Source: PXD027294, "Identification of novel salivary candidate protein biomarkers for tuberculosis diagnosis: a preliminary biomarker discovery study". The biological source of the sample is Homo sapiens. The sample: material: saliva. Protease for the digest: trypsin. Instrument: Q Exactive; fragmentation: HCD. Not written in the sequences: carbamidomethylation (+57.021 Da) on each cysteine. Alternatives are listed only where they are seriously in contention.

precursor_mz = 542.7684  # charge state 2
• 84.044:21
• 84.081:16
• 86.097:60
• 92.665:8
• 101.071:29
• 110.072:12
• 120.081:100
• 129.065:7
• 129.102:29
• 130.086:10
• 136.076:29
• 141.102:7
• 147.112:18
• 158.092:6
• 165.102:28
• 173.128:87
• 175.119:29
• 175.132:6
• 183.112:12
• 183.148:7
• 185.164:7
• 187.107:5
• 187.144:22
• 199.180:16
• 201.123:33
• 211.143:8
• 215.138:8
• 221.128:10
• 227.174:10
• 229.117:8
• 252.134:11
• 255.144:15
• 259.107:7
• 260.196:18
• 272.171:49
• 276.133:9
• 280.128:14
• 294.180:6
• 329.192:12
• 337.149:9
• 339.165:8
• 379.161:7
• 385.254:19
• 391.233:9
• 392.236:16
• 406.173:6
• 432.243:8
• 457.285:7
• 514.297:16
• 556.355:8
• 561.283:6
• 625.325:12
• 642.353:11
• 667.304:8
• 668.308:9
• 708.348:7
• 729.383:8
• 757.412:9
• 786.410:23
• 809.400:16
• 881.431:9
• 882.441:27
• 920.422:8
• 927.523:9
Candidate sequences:
1. FQTFEGDLK | 0.99
Modifications: none
Formula: C50H73N11O16
Monoisotopic mass: 1083.5237 Da
Precursor error: -1.3 ppm
Share of listed intensity explained: 33%
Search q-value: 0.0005
From protein: Matrix metalloproteinase-9 (MMP9, P14780)
Precursor neutral mass: 1083.522 Da
Order not fixed by the main ion series: F1-Q2, G6-D7
Assignments:
m/z 84.04: imm(E-H2O)
m/z 84.08: imm(K-NH3)
m/z 86.10: imm(L/I)
m/z 101.07: imm(Q)
m/z 120.08: imm(F)
m/z 129.10: y1-H2O
m/z 130.09: y1-NH3
m/z 147.11: y1
m/z 259.11: b2-NH3
m/z 260.20: y2
m/z 276.13: b2
m/z 432.24: y4
m/z 561.28: y5
m/z 708.35: y6
m/z 809.40: y7